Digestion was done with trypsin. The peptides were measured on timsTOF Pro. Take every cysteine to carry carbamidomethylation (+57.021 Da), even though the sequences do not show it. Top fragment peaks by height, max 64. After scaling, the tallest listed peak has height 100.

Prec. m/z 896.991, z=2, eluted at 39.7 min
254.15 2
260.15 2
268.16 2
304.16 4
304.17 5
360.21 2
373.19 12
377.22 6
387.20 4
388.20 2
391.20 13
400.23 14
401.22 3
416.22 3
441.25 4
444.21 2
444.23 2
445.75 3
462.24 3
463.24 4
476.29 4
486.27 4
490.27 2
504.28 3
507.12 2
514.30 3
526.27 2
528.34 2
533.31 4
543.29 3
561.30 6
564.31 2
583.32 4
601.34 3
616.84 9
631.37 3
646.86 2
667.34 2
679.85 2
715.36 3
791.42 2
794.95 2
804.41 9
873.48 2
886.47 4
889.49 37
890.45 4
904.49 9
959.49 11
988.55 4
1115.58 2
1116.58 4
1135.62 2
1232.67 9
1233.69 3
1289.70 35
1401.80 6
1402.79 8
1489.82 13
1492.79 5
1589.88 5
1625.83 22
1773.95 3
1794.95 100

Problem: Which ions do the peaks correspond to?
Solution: [(400.23, "y3"), (528.34, "y4"), (889.49, "y7"), (988.55, "y8"), (1135.62, "y9"), (1232.67, "y10"), (616.84, "y10^2"), (1289.70, "y11"), (1402.79, "y12"), (1489.82, "y13"), (794.95, "y14^2"), (304.17, "b3"), (391.20, "b4"), (504.28, "b5"), (561.30, "b6"), (904.49, "b9"), (373.19, "b4-H2O"), (486.27, "b5-H2O"), (543.29, "b6-H2O"), (886.47, "b9-H2O"), (476.29, "a5"), (533.31, "a6"), (401.22, "int. GPFV"), (441.25, "int. PFVP"), (490.27, "int. PYTK")]

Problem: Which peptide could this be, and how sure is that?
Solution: GFVSLGPFVPYTKPQR [99%]

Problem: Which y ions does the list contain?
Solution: y3, y4, y7, y8, y9, y10, y11, y12, y13 and y14.

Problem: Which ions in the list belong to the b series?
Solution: b3, b4, b5, b6 and b9.